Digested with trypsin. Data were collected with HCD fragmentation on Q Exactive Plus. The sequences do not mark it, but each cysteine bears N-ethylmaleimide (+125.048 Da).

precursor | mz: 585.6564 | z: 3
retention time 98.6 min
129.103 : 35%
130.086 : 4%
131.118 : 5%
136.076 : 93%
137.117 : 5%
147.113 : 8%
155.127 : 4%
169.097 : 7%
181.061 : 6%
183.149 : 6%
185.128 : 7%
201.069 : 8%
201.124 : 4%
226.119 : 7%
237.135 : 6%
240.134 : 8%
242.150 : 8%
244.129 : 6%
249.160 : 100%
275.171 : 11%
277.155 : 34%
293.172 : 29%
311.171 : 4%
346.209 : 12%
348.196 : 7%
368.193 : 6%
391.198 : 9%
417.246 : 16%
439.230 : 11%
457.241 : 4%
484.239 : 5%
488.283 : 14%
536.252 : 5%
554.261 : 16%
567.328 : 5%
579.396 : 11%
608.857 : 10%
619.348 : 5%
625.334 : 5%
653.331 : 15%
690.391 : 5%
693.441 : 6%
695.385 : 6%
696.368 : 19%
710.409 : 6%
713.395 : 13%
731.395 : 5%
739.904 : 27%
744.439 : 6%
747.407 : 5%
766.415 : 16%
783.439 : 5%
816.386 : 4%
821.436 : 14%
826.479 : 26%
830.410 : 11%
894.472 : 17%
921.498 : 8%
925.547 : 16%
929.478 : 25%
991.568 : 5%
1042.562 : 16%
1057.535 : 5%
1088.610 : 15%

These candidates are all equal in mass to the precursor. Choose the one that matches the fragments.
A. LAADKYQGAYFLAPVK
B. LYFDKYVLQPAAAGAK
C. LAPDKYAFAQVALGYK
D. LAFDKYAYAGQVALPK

LYFDKYVLQPAAAGAK, candidate B. b and y ions matched: 3 for A, 17 for B, 3 for C and 3 for D.

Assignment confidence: near certain, 99%
Annotation: y(1) at 147.113; y(3) at 275.171; y(4) at 346.209; y(5) at 417.246; y(6) at 488.283; y(7)^2+ at 293.172; y(8) at 713.395; y(9) at 826.479; y(10) at 925.547; y(11) at 1088.610; y(12)^2+ at 608.857; y(14)^2+ at 739.904; y(15)^2+ at 821.436; b(2) at 277.155; b(6) at 830.410; b(7) at 929.478; b(8) at 1042.562; y(1)-H2O at 129.103; y(1)-NH3 at 130.086; y(2)-NH3 at 201.124; y(8)-NH3 at 696.368; y(14)-NH3^2+ at 731.395; b(10)-H2O^2+ at 625.334; a(2) at 249.160; PA internal at 169.097; QP internal at 226.119; PAA internal at 240.134; LQ internal at 242.150; DK internal at 244.129; PAAA internal at 311.171; QPAA internal at 368.193; FDK internal at 391.198; PAAAGA internal at 439.230; YFDK internal at 554.261; immonium Y at 136.076